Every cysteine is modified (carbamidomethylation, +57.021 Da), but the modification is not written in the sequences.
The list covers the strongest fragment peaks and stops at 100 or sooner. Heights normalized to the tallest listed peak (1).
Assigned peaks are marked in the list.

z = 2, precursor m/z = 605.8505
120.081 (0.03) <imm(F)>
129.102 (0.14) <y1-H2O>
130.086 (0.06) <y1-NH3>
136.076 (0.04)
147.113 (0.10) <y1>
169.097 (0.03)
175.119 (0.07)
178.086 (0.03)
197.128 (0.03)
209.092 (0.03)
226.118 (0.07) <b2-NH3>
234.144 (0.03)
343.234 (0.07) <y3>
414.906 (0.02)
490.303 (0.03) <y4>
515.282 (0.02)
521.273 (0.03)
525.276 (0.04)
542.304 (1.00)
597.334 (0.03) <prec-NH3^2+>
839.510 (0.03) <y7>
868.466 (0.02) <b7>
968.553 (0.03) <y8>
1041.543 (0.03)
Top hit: NKEHLVFPVK
Match probability: 99%
Modifications: none | Chemical formula: C57H91N15O14 | Monoisotopic mass: 1209.6870 Da | Share of listed intensity explained: 31% | Bond coverage: 5 of 9 | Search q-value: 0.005 | Protein match: Large ribosomal subunit protein bL25 (rplY, B9LA47) | Position in protein: 51-60 | Measured neutral mass: 1209.686 Da | Residues the ladder does not order: N1-K2, H4-V6, P8-V9

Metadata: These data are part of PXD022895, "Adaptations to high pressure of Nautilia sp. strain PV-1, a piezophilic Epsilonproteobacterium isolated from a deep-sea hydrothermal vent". Sample origin: Nautilia sp. PV-1. Cells lysed in Laemmli buffer with sonication and urea, SDS-PAGE gel bands trypsin-digested, peptides desalted on a precolumn and separated on a 75 µm nano column; label-free spectral counting on Q Exactive HF with nanoelectrospray. Experimental condition: strain: PV-1; material: cells; genome: NZ_CP026530. The proteins were cleaved with trypsin. The experiment used Q Exactive HF as its mass spectrometer.